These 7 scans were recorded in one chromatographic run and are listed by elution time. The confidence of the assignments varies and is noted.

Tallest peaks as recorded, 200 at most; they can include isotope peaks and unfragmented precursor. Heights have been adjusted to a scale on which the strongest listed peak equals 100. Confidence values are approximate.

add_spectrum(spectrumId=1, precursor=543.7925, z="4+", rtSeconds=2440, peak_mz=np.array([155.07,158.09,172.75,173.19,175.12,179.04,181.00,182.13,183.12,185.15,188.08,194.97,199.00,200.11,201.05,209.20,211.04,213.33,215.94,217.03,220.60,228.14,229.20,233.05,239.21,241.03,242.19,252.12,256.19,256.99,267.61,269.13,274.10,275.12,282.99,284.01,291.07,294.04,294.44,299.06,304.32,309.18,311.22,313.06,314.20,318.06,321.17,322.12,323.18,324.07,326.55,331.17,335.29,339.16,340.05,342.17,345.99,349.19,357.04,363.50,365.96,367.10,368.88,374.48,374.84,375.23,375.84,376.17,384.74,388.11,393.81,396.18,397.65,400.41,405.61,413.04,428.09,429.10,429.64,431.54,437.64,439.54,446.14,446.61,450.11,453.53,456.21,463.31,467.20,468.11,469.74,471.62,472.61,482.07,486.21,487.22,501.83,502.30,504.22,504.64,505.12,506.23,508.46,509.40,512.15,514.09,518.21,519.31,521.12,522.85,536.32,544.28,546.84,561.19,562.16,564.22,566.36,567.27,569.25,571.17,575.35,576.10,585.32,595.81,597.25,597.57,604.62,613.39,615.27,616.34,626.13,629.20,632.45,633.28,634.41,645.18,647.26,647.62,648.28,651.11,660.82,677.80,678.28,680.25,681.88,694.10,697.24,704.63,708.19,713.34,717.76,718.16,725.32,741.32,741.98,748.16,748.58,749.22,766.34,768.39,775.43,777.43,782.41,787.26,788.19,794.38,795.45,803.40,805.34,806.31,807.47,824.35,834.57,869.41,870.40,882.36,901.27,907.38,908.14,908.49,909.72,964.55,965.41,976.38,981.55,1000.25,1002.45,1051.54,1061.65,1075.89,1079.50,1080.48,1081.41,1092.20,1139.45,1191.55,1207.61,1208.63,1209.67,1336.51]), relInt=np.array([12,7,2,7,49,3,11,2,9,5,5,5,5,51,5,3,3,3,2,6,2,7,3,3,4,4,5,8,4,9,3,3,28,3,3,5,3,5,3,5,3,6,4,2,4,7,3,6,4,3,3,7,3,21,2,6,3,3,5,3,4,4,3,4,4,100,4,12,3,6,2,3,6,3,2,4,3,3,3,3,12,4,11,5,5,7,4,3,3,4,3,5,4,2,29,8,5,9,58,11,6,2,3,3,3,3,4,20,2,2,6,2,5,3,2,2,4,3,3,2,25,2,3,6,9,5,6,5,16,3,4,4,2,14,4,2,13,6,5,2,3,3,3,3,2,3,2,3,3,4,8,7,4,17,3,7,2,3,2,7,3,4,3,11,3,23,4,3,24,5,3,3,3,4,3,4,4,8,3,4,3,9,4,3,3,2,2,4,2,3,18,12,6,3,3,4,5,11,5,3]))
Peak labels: y1 at 175.12, y2 at 274.10, y3 at 375.23, y4 at 504.22, y5 at 633.28, y7 at 805.34, y10++ at 597.25, b2 at 228.14, b5 at 566.36, y4-H2O at 486.21, y5-H2O at 615.27, y7-H2O at 787.26, b3-NH3 at 339.16, a2 at 200.11, y5-H2O iso1 at 616.34, y5 iso1 at 634.41, y7-H2O iso1 at 788.19, y7 iso1 at 806.31
Proposed sequence: NLKPIKPM(cam)QFLGDEETVR
How sure: tentative
Alternative assignments: NLKPIK(cam)PMQFLGDEETVR (doubtful)
Positional isomers that this scan does not fully resolve.

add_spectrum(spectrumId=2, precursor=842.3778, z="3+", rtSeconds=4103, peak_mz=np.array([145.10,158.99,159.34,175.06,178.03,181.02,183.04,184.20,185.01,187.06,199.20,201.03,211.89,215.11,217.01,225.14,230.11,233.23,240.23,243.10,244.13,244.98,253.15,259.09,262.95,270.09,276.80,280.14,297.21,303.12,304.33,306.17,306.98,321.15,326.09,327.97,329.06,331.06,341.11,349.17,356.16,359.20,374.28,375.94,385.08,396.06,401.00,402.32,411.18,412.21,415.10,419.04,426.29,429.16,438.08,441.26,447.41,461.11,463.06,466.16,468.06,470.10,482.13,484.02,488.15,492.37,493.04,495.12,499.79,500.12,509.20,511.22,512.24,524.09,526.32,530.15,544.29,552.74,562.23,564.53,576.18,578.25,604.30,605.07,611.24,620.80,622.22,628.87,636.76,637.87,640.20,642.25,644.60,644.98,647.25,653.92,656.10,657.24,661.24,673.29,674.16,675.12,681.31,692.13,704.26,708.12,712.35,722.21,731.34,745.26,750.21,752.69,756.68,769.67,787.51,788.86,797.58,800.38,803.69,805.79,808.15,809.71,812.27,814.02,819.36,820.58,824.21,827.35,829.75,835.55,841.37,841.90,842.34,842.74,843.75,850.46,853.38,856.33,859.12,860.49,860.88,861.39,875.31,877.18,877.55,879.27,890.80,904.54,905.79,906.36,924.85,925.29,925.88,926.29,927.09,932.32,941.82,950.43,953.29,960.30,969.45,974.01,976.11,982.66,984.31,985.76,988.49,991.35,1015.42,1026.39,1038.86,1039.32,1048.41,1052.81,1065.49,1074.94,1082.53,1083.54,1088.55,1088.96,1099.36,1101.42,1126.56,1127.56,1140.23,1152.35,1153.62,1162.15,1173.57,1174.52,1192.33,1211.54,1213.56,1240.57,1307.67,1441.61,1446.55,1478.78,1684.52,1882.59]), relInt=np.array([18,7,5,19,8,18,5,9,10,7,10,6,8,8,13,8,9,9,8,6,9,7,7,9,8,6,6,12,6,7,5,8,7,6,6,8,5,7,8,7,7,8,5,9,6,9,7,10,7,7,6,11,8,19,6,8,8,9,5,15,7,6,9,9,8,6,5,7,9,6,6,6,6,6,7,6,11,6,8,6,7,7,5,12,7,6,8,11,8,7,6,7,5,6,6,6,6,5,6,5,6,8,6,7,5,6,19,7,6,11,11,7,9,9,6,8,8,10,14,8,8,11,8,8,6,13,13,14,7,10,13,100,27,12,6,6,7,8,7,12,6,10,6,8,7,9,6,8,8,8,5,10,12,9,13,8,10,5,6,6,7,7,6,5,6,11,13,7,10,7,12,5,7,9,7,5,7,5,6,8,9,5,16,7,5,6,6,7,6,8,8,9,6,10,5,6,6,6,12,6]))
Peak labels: y1 at 175.06, y12 at 1082.53, y15++ at 642.25, y21++ at 820.58, y23++ at 877.55, y30++ at 1211.54, b4 at 482.13, b6 at 656.10, b9 at 827.35, b14 at 1126.56, b16 at 1240.57, b16++ at 620.80, b19 at 1441.61, b17-H2O++ at 640.20, y12 iso1 at 1083.54, b14 iso1 at 1127.56
Proposed sequence: TSRHSSGGGGGGAGGGGGSMGGGGSGFISGR selected as M+2
How sure: fairly confident
Calculated monoisotopic mass: 2522.1065 Da

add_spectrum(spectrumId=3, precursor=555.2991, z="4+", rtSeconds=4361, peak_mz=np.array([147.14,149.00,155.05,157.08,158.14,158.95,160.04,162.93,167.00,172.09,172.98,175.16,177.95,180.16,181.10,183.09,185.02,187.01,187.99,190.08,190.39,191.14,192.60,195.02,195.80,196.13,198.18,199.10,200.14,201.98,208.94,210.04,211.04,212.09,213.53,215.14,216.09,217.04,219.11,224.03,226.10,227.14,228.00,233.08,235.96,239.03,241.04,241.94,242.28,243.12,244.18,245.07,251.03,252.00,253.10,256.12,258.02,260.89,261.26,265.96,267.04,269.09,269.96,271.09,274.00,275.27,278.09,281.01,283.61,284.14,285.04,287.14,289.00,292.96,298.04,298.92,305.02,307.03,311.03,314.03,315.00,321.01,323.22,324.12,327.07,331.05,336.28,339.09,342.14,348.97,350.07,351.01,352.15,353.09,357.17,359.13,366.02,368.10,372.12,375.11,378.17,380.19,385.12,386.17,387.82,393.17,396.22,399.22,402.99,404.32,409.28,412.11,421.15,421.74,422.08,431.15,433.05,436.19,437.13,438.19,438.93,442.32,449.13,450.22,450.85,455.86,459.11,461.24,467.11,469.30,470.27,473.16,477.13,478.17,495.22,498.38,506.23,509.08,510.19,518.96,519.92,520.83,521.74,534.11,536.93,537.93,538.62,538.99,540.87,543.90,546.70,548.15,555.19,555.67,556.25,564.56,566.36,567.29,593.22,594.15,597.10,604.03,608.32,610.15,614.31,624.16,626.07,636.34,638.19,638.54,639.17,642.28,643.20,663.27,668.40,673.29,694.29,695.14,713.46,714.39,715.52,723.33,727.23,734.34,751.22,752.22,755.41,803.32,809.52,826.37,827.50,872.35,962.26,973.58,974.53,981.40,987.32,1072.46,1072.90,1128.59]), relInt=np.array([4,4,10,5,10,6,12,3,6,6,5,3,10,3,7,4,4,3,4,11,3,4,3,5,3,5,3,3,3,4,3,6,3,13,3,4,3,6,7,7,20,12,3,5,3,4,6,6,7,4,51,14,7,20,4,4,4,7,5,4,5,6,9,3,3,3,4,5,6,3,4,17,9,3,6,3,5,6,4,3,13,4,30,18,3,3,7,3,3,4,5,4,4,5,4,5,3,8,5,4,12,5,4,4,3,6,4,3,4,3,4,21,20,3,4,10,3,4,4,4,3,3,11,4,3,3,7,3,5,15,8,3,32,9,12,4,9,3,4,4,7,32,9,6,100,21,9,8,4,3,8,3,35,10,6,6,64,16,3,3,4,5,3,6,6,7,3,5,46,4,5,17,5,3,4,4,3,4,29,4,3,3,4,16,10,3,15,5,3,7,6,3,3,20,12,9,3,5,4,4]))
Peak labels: y1 at 147.14, y2 at 244.18, y4 at 469.30, y5 at 566.36, y6 at 713.46, y8 at 973.58, y9++ at 536.93, b2 at 315.00, b3 at 412.11, b5 at 638.19, b6 at 751.22, a1 at 190.08, a2 at 287.14, y14++ or b6-NH3 at 734.34, y5 iso1 at 567.29, y6 iso1 at 714.39, b6 iso1 at 752.22, y8 iso1 at 974.53
Proposed sequence: (cam)-C(cam)PPPELPGGPSVFIFPPKPK
How sure: leaning

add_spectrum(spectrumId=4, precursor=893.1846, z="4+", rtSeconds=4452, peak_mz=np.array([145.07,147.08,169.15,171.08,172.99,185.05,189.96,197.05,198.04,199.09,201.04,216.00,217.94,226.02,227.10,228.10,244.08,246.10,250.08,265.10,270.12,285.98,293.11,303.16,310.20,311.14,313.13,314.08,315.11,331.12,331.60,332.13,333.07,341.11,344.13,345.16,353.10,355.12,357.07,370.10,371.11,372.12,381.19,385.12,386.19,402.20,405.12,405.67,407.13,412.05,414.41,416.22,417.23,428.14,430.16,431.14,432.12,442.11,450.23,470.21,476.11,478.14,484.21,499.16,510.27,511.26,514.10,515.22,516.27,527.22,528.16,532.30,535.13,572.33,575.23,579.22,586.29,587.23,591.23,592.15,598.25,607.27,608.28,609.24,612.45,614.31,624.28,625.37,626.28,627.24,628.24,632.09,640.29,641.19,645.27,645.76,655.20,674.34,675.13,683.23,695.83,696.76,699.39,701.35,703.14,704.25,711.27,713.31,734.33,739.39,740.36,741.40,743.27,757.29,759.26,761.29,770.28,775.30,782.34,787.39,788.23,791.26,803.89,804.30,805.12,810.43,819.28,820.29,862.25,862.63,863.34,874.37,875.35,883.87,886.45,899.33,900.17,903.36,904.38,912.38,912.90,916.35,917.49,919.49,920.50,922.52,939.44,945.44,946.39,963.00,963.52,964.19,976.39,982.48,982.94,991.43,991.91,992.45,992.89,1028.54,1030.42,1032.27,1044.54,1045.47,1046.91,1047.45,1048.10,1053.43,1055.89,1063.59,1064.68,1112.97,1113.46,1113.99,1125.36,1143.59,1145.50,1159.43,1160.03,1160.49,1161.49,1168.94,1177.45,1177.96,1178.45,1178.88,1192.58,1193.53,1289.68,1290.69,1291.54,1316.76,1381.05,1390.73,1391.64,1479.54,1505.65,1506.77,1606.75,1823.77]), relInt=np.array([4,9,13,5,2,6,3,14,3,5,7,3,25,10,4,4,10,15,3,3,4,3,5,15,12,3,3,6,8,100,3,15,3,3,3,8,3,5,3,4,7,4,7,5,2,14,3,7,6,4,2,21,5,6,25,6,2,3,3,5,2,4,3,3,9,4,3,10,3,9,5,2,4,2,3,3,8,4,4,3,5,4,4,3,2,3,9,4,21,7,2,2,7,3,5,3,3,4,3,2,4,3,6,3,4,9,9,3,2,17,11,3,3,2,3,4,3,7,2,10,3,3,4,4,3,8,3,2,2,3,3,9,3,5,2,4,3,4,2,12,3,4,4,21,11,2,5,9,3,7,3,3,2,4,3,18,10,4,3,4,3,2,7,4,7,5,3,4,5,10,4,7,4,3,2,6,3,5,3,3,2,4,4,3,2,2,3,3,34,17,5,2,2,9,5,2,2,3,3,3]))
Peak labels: -
Proposed sequence: unknown

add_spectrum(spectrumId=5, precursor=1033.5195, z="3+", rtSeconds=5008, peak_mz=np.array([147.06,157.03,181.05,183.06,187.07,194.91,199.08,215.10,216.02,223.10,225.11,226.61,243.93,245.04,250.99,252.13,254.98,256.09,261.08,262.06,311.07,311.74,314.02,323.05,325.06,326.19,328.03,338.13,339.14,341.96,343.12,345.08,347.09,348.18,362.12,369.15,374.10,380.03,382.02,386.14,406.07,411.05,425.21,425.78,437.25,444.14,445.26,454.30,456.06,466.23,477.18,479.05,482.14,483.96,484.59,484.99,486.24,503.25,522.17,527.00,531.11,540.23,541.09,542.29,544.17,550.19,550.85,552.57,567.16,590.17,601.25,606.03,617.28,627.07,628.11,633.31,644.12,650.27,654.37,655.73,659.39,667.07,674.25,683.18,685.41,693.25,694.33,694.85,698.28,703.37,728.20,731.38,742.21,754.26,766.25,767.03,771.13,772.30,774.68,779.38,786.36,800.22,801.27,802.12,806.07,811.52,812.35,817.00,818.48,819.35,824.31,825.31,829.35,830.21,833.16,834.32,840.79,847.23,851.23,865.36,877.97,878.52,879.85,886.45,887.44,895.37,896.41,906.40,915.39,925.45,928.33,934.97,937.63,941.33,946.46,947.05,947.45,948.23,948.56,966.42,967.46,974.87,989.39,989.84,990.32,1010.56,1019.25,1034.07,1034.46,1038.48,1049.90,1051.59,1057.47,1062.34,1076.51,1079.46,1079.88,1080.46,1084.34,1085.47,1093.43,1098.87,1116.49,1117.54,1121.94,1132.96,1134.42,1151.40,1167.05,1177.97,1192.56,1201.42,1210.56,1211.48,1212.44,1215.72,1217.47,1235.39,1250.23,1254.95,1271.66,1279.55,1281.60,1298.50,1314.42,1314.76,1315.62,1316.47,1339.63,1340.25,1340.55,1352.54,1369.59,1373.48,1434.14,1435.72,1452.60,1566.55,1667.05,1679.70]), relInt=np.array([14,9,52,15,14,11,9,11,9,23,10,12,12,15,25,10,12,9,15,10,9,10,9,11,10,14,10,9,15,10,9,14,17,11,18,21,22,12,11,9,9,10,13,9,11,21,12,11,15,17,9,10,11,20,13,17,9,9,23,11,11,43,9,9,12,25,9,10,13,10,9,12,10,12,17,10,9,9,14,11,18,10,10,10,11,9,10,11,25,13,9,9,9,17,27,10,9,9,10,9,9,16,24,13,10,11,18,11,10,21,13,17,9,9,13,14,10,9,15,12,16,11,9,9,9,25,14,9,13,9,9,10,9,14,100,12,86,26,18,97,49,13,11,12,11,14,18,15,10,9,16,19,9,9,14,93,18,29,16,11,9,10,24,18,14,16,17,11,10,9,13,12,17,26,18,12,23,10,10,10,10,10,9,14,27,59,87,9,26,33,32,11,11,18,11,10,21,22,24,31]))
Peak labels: y1 at 147.06, y17++ at 1010.56, b2 at 250.99, b3 at 380.03, b4 at 437.25, b5 at 550.19, b8 at 895.37, b9 at 966.42, b10 at 1079.46, b10++ at 540.23, b11 at 1210.56, b12 at 1339.63, b13 at 1452.60, b14 at 1566.55, b15 at 1679.70, a2 at 223.10, y6 or b7 at 766.25, y20++ or b21++ at 1167.05, b8 iso1 at 896.41, b9 iso1 at 967.46
Proposed sequence: HLEGLSEEAIMELNLPTGIPM(cam)VYELDK
How sure: tentative
Alternative assignments: HLEGLSEEAIMELNLPTGIPMVYE(cam)LDK (doubtful)
Positional isomers that this scan does not fully resolve.

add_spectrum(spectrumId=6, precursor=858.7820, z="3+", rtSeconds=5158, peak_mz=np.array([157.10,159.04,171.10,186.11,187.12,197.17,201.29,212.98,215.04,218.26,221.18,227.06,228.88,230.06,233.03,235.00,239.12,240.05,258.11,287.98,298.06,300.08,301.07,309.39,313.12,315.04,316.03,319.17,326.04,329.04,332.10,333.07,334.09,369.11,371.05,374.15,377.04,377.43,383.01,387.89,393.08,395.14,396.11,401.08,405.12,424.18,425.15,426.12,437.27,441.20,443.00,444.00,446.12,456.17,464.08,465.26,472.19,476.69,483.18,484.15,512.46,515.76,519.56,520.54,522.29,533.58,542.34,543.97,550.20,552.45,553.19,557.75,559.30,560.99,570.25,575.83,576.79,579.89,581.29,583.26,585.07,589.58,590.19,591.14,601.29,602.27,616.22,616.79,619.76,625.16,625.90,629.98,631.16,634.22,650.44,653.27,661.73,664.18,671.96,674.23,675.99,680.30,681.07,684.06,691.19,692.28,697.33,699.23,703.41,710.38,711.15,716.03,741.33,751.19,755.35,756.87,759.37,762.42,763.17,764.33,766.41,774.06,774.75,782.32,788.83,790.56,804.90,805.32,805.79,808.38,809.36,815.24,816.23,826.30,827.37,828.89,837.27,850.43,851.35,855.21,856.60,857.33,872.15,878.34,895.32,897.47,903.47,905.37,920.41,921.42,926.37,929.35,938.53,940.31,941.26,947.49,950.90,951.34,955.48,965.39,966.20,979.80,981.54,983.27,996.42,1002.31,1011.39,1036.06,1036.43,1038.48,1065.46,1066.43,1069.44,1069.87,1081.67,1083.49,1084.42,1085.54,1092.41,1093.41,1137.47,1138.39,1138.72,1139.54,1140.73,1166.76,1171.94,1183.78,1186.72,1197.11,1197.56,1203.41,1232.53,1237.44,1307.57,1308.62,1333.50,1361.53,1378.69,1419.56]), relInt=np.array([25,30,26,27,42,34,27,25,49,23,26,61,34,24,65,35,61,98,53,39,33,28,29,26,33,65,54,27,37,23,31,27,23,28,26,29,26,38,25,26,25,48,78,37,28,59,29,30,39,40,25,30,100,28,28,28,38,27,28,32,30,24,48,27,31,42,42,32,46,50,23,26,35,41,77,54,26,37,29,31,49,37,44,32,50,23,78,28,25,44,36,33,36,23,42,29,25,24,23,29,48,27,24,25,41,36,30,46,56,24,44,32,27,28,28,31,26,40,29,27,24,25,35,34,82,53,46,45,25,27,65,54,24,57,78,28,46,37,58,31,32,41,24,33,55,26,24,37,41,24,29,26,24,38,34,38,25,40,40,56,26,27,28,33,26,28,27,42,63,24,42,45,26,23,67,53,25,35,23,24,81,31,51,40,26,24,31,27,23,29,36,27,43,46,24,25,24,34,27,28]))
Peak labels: y2 at 333.07, y3 at 446.12, y4 at 559.30, y5 at 616.22, y6 at 703.41, y7 at 850.43, y8 at 965.39, y9 at 1036.43, y10 at 1137.47, y12 at 1307.57, y13 at 1378.69, b4 at 483.18, b6 at 697.33, b7 at 826.30, b8 at 955.48, b9 at 1083.49, b11++ at 634.22, b15++ at 805.32, b18++ at 979.80, b6-NH3 at 680.30, a3 at 326.04, b20++ or b9-H2O at 1065.46, y8 iso1 at 966.20, b9 iso1 at 1084.42, y10 iso1 at 1138.39
Proposed sequence: QKPELTEEQLAAVTADFSGLLE(cam)K
How sure: tentative
Alternative assignments: QKPELTEEQLAAVTADFSGLLEK(cam) (doubtful)
Positional isomers that this scan does not fully resolve.

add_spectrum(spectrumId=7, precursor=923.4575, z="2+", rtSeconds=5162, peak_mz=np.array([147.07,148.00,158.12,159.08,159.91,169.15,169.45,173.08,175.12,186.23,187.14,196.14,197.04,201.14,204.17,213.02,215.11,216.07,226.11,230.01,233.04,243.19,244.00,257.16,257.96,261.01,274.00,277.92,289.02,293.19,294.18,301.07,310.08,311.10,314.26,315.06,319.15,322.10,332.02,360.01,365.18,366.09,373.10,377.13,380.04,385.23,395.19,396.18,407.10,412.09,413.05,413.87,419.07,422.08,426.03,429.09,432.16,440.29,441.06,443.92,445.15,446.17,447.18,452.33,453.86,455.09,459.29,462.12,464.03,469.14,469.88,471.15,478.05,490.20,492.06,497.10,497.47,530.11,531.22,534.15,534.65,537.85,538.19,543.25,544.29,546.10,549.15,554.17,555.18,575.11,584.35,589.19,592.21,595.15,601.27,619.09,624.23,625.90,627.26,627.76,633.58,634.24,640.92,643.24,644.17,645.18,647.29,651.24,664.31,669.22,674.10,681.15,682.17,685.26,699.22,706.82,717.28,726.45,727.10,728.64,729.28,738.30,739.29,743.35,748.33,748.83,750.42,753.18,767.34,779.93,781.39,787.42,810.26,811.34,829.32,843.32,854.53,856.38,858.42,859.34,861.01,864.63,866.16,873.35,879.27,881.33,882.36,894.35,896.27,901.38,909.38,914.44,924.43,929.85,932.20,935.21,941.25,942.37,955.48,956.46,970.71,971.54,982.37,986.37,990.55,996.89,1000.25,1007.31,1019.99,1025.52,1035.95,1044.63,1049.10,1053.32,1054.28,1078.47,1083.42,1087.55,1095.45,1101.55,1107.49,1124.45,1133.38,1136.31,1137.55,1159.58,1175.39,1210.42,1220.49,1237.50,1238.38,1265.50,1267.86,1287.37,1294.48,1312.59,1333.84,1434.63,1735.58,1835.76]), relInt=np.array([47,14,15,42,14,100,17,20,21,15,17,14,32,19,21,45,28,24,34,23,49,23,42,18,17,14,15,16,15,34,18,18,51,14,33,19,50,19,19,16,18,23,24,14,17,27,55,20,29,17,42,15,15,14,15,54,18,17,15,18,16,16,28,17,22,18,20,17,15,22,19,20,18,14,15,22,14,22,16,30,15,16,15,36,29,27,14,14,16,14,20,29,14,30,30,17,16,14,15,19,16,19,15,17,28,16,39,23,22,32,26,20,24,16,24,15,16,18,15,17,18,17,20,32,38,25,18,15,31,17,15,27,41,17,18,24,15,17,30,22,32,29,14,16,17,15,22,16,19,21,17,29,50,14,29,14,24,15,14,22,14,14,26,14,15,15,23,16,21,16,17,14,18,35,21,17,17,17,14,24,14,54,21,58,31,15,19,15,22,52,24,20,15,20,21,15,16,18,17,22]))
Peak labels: -
Proposed sequence: unassigned

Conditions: The digestion used trypsin. Note that fragmentation was by HCD. The fragment scans are low resolution (about ±0.5 m/z).